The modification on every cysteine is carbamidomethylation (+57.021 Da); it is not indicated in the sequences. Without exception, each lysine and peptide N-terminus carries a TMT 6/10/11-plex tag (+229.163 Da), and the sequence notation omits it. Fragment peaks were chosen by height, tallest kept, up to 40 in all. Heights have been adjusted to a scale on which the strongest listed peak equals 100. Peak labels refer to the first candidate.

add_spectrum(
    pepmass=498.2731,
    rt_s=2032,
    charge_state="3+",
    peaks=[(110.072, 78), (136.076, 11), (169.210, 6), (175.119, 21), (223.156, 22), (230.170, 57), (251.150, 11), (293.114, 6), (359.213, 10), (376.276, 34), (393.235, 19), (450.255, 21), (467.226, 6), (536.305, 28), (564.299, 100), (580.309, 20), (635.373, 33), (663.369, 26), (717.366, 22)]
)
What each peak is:
ion	m/z
y(1) +R	175.119
y(3) +YE	467.226
y(4) +L	580.309
y(5) +H	717.366
b(1) +Y	393.235
b(2) +G	450.255
b(3) +N	564.299
b(4) +V	663.369
a(3)	536.305
a(4)	635.373
internal-IH-CO	223.156
internal-IH	251.150
internal-YE	293.114
imm H	110.072
imm Y	136.076
intact tag	230.170
Putative peptide: YGNVIHLYER
Certainty: almost certain, 99%
Runners-up: none found
Formula: C66[13C]4H106N17[15N]O18 | Theoretical neutral mass: 1491.8037 Da | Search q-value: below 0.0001 | Residues whose order the peaks leave open: Y8-E9

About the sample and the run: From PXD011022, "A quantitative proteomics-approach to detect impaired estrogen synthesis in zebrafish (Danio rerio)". Sample origin: Danio rerio. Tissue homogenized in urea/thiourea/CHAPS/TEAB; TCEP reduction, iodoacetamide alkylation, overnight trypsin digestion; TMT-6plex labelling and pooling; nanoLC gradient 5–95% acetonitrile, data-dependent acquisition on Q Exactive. Conditions of this sample: material: testis; time: 21 days exposure. Digestion protease: trypsin. Instrument | Q Exactive.